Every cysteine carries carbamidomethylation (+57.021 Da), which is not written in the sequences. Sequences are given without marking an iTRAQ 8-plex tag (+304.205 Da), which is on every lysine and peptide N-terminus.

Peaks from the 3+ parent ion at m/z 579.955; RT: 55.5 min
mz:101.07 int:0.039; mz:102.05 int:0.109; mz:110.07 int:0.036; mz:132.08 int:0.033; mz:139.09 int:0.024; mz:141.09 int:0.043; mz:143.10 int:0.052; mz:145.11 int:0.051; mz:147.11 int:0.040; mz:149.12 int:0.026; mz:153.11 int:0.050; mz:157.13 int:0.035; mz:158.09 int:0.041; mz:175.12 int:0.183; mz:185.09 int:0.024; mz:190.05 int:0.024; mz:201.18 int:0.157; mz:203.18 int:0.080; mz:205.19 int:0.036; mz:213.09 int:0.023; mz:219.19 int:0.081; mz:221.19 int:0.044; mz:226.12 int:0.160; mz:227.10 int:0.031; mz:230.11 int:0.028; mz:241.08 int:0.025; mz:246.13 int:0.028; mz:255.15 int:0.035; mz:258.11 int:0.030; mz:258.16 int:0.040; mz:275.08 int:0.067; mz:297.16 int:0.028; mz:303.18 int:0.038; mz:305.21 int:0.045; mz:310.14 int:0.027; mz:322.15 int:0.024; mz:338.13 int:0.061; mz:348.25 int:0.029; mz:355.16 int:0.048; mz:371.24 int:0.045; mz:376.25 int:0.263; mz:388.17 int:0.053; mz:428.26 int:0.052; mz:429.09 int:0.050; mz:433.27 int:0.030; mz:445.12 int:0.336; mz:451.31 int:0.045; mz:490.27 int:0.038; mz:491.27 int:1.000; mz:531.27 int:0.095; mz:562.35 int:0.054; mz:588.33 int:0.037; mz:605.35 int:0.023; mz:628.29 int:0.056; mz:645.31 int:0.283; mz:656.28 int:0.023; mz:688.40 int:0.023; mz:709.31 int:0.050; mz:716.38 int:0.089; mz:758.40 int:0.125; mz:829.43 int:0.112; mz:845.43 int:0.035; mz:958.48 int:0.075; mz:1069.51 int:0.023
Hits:
1. ADPQEAINCLM[Oxidation]R - 0.99
Modifications: oxidation on M11
Calculated mass: 1736.8492 Da
Share of listed intensity explained: 57%
Bond coverage: 8 of 11
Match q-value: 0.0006
Protein: Alpha-soluble NSF attachment protein (Napa, P54921)
Protein positions: 95-106
Observed mass: 1736.843 Da
Residues the ladder does not order: A6-I7, N8-L10
Peak assignments: y1 = 175.12, y2 = 322.15, y5 = 709.31, y5^2 = 355.16, b1 = 376.25, b2 = 491.27, b3 = 588.33, b4 = 716.38, b5 = 845.43, y1-NH3 = 158.09, y2-CH4SO = 258.16, y3-CH4SO = 371.24, y4-CH4SO = 531.27, y5-CH4SO = 645.31, y6-CH4SO = 758.40, y7-CH4SO = 829.43, y8-CH4SO = 958.48, a1 = 348.25, a4 = 688.40, int INC = 388.17, imm Q = 101.07, imm E = 102.05, tag ion = 305.21

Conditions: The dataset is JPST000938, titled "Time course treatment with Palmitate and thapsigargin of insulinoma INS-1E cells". Species of origin: Rattus rattus. Conditions of this sample: material: INS-1E insulinoma cells; strain: INS-1E. Digested with trypsin. The mass spectrometer used was LTQ Orbitrap Velos, with HCD as the fragmentation method.